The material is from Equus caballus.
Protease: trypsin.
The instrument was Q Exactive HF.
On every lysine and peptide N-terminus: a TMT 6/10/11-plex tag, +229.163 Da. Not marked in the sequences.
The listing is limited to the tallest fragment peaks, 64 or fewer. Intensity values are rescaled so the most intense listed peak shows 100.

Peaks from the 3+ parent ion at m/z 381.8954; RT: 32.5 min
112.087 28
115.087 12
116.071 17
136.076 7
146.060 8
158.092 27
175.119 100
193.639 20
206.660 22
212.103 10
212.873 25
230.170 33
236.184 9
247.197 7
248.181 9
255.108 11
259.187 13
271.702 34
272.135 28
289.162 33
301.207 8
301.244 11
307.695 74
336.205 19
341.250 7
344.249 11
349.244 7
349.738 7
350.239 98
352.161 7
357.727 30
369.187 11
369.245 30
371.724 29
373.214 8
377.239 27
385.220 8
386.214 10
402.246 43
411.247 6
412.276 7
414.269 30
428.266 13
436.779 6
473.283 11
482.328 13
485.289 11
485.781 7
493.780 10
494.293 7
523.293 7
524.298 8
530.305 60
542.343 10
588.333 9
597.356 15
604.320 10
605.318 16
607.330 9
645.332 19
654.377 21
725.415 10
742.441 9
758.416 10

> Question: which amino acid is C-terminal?
Arginine, written R.

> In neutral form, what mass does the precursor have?
(m/z − 1.00728) × 3 = 1142.664 Da.

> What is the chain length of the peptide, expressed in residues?
Residues: 8.

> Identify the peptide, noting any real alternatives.
RLDGALNR 85% / RLDGAINR 10%
These differ only by I and L, which have the same mass.

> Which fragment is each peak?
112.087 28 imm R-NH3
115.087 12 ?
116.071 17 ?
136.076 7 ?
146.060 8 ?
158.092 27 y1-NH3
175.119 100 y1
193.639 20 b1^2+
206.660 22 ?
212.103 10 ?
212.873 25 ?
230.170 33 whole tag
236.184 9 ?
247.197 7 ?
248.181 9 ?
255.108 11 ?
259.187 13 ?
271.702 34 ?
272.135 28 y2-NH3
289.162 33 y2
301.207 8 ?
301.244 11 ?
307.695 74 b3^2+
336.205 19 b4^2+
341.250 7 ?
344.249 11 ?
349.244 7 ?
349.738 7 ?
350.239 98 ?
352.161 7 ?
357.727 30 ?
369.187 11 ?
369.245 30 ?
371.724 29 b5^2+
373.214 8 ?
377.239 27 ?
385.220 8 y3-NH3
386.214 10 ?
402.246 43 y3
411.247 6 ?
412.276 7 ?
414.269 30 ?
428.266 13 b6^2+
436.779 6 ?
473.283 11 y4
482.328 13 b2-NH3
485.289 11 b7^2+
485.781 7 ?
493.780 10 ?
494.293 7 ?
523.293 7 ?
524.298 8 ?
530.305 60 y5
542.343 10 ?
588.333 9 ?
597.356 15 b3-NH3
604.320 10 ?
605.318 16 ?
607.330 9 ?
645.332 19 y6
654.377 21 b4-NH3
725.415 10 b5-NH3
742.441 9 b5
758.416 10 y7